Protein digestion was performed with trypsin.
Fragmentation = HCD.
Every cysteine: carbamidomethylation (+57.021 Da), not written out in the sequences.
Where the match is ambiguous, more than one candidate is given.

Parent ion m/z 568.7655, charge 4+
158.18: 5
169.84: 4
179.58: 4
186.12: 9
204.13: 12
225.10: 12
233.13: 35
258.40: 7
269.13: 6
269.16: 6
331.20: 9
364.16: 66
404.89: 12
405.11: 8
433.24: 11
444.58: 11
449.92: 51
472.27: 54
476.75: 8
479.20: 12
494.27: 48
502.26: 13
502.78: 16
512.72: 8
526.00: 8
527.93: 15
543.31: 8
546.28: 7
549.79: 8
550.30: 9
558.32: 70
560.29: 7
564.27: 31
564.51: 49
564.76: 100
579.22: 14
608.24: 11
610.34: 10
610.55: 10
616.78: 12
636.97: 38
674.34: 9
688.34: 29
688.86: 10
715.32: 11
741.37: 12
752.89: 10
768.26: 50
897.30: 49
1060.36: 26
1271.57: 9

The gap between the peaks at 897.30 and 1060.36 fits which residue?
A gap of 163.06 fits tyrosine (Y), residue mass 163.06.

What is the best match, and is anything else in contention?
HRRIHTGEKPYECEDCGK
Certainty: confident, 99%

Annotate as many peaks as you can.
186.12 y2-H2O+
204.13 y2+
364.16 y3+
404.89 b10+++
405.11 CED internal
433.24 b3-NH3+
479.20 y4+
494.27 b8++
502.26 b12+++
549.79 b9-NH3++
558.32 b9++
564.27 precursor-H2O++++
564.51 precursor-NH3++++
564.76 precursor-NH3++++ isotope
579.22 y9++
608.24 y5+
636.97 b15+++
752.89 b12++
768.26 y6+
897.30 y7+
1060.36 y8+

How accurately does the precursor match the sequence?
Taking 568.7641 as the calculated m/z, the error equals +2.5 ppm.

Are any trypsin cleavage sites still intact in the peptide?
Missed sites: 2, after R2 and R3.